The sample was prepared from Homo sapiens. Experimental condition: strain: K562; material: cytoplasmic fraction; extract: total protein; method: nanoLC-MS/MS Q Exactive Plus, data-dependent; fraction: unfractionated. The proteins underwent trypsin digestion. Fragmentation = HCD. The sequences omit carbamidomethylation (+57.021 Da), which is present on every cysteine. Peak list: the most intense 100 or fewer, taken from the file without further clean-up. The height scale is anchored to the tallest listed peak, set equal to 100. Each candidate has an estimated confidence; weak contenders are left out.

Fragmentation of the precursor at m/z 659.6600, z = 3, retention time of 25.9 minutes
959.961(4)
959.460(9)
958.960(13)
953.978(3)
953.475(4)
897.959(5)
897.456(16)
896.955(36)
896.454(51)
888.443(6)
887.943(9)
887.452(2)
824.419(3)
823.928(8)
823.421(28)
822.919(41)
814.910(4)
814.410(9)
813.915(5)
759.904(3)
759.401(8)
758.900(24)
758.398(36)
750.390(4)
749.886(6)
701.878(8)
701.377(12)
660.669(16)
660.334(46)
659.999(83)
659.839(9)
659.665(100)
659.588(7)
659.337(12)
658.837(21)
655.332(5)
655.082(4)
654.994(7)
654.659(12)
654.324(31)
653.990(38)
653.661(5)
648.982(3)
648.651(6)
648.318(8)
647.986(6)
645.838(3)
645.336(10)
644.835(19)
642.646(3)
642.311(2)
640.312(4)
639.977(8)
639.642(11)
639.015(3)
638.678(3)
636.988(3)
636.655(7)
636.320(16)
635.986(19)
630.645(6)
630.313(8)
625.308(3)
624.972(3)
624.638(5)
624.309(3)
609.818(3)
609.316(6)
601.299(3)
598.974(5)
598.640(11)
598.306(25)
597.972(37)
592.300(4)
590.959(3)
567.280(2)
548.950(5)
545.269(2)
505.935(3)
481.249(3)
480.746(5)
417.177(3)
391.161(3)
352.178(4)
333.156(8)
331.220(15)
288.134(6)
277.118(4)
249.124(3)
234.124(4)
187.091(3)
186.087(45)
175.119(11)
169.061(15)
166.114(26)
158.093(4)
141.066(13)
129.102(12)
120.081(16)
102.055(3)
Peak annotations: [(659.665, "p^3"), (659.999, "p^3 M+1"), (896.454, "y14^2"), (660.334, "p^3 M+2"), (186.087, "b2"), (822.919, "y13^2"), (653.990, "p-NH3^3"), (597.972, "y14^3"), (896.955, "y14^2 M+1"), (758.398, "y12^2"), (654.324, "p-NH3^3 M+1"), (823.421, "y13^2 M+1"), (166.114, "y2^2"), (598.306, "y14^3 M+1"), (758.900, "y12^2 M+1"), (644.835, "y10^2"), (635.986, "y15^3"), (120.081, "Imm-F"), (660.669, "p^3 M+3"), (897.456, "y14^2 M+2"), (636.320, "y15^3 M+1"), (169.061, "b2-NH3"), (331.220, "y2"), (654.659, "p-NH3^3 M+2"), (701.377, "y11^2"), (598.640, "y14^3 M+2"), (175.119, "y1"), (645.336, "y10^2 M+1"), (814.410, "y13-NH3^2"), (887.943, "y14-NH3^2"), (333.156, "b3"), (701.878, "y11^2 M+1"), (823.928, "y13^2 M+2"), (759.401, "y12^2 M+2"), (636.655, "y15^3 M+2"), (654.994, "p-NH3^3 M+3"), (609.316, "y9^2"), (749.886, "y12-NH3^2"), (888.443, "y14-NH3^2 M+1"), (813.915, "y13-H2O^2"), (897.959, "y14^2 M+3"), (598.974, "y14^3 M+3"), (548.950, "y13^3"), (480.746, "y7^2"), (653.661, "p-H2O^3"), (352.178, "y5^2"), (158.093, "a2"), (277.118, "int FE"), (953.475, "y15^2"), (814.910, "y13-NH3^2 M+1"), (750.390, "y12-NH3^2 M+1"), (636.988, "y15^3 M+3"), (102.055, "Imm-E"), (481.249, "y7^2 M+1"), (391.161, "int NFE"), (609.818, "y9^2 M+1"), (759.904, "y12^2 M+3"), (645.838, "y10^2 M+2"), (187.091, "b2 M+1"), (249.124, "int FE-CO"), (953.978, "y15^2 M+1"), (545.269, "y8^2"), (887.452, "y14-H2O^2")]
Suggested sequence: ANFENLAKEKEQEDRR
Chance of being right: 0.90
Chemical formula: C82H133N27O30 | Matched intensity: 82% | Precursor neutral mass: 1975.958 Da | Residues the ladder does not order: K10-E11, Q12-D14